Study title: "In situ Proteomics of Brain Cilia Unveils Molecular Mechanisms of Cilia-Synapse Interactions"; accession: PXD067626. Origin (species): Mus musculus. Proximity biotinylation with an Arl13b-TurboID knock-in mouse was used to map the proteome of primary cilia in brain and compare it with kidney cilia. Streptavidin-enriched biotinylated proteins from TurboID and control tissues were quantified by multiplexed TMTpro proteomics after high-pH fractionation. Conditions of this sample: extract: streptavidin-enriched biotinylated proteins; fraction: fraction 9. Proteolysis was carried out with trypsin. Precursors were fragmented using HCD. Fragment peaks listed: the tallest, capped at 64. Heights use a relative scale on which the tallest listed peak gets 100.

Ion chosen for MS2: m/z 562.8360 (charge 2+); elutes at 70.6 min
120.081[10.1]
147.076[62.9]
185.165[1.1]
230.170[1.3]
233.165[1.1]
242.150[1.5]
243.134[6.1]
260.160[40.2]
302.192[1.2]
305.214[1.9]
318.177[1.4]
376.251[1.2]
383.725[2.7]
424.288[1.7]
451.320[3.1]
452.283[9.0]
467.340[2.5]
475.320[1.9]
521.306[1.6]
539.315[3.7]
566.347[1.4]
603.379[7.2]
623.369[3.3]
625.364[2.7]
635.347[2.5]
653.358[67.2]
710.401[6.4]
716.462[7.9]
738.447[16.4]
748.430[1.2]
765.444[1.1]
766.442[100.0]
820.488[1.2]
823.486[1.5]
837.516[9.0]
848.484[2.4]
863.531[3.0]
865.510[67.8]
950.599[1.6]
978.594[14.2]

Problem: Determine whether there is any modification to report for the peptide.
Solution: Yes, record a TMTpro tag on the N-terminus.

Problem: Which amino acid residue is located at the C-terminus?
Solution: Glutamine, i.e. Q.

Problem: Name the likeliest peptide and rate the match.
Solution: [TMTpro]-FSNLVLQ
Estimated confidence: high, 99%

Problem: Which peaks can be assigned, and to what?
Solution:
- 147.076: y1+
- 260.160: y2+
- 452.283: b1+
- 539.315: b2+
- 653.358: b3+
- 766.442: b4+
- 865.510: b5+
- 978.594: b6+
- 242.150: y2-H2O+
- 243.134: y2-NH3+
- 521.306: b2-H2O+
- 635.347: b3-H2O+
- 748.430: b4-H2O+
- 848.484: b5-NH3+
- 424.288: a1+
- 625.364: a3+
- 738.447: a4+
- 837.516: a5+
- 950.599: a6+
- 120.081: Imm-F
- 305.214: cleaved tag

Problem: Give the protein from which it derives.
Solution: Vesicle-fusing ATPase (Nsf, P46460), residues 618 to 624.

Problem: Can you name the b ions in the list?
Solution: b1, b2, b3, b4, b5 and b6.

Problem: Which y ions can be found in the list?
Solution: y1 and y2.

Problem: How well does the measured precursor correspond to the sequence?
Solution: By calculation the m/z is 562.8354, which means an error of +1.1 ppm.